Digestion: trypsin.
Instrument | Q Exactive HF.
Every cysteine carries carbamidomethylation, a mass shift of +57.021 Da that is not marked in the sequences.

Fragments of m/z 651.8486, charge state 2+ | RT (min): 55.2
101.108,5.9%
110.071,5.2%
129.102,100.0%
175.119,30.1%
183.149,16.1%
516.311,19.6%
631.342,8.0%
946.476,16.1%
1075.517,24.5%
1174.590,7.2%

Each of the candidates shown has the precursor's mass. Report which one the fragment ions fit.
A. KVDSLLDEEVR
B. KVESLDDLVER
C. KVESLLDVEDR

Final answer: B, KVESLDDLVER. Matched b and y ions: 3 for A, 6 for B and 4 for C.

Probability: 99%
Explained peaks: 101.108 [a1], 175.119 [y1], 516.311 [y4], 631.342 [y5], 946.476 [y8], 1075.517 [y9], 1174.590 [y10]